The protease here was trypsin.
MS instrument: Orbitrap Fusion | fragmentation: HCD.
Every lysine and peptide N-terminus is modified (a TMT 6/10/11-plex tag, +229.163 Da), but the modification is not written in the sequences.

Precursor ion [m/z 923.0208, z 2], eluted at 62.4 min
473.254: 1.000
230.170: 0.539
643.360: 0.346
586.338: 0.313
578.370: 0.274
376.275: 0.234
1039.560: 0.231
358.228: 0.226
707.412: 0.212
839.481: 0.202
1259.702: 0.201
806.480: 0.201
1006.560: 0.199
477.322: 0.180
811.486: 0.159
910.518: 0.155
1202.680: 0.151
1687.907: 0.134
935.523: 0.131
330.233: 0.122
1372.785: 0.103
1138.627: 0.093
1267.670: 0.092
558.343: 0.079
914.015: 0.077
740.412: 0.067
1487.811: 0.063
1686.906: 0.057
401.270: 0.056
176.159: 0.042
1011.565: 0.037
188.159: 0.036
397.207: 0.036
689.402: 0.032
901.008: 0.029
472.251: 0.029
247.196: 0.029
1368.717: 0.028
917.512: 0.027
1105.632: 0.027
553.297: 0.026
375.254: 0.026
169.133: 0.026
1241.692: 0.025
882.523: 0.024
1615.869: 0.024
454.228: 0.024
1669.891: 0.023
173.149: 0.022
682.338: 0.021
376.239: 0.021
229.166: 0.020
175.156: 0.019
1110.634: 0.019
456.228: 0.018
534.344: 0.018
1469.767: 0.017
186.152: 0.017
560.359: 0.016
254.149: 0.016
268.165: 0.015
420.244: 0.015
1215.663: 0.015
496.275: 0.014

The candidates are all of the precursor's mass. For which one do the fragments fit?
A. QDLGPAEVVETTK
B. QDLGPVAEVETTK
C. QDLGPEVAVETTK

B

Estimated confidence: very strong
Annotated peaks:
tag ion	230.17
int. GPV	254.15
int. LGP	268.17
a1	330.23
b1	358.23
y1	376.28
int. PVAE	397.21
b2-NH3	456.23
b2	473.25
y2	477.32
int. PVAEV	496.28
a3	558.34
y3-H2O	560.36
y3	578.37
b3	586.34
b4	643.36
y4-H2O	689.40
y4	707.41
b5	740.41
y5	806.48
a6	811.49
b6	839.48
a7	882.52
b7	910.52
prec-H2O^2	914.02
y6-H2O	917.51
y6	935.52
y7	1006.56
a8	1011.57
b8	1039.56
y8	1105.63
a9	1110.63
b9	1138.63
y9	1202.68
y10-H2O	1241.69
y10	1259.70
b10	1267.67
b11	1368.72
y11	1372.79
b12	1469.77
y12	1487.81